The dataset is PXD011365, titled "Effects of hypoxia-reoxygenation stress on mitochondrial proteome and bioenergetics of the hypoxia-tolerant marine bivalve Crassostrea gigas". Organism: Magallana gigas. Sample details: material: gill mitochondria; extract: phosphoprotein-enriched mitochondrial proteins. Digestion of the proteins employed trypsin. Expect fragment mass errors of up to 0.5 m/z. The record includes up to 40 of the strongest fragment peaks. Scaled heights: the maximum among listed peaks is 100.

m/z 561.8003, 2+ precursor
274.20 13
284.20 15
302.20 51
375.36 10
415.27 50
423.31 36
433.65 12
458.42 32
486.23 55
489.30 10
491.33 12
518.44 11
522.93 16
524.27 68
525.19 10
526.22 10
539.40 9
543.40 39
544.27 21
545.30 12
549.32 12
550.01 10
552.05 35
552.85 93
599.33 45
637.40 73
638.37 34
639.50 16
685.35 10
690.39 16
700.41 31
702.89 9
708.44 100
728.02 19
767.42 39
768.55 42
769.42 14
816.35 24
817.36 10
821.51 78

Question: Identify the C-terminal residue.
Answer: Arginine, symbol R.

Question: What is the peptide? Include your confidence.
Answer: DWLALTFTR, very high

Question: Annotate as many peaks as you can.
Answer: 274.20 is a(2) | 284.20 is b(2)-H2O | 302.20 is b(2) | 415.27 is b(3) | 423.31 is y(3) | 486.23 is b(4) | 524.27 is y(4) | 525.19 is y(4) 13C | 552.85 is p-H2O^2+ | 599.33 is b(5) | 637.40 is y(5) | 638.37 is y(5) 13C | 690.39 is y(6)-H2O | 700.41 is b(6) | 708.44 is y(6) | 821.51 is y(7)

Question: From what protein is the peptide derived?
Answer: Phosphodiesterase (A0A8W8LI22), residues 207 to 215 (other genes whose proteins hold it: 9).

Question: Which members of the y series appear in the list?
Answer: y3, y4, y5, y6 and y7.

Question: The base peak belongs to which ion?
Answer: mz=708.44; ion=y(6); description=the last 6 residues (ALTFTR), charge 1+

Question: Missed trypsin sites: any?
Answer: The peptide contains none.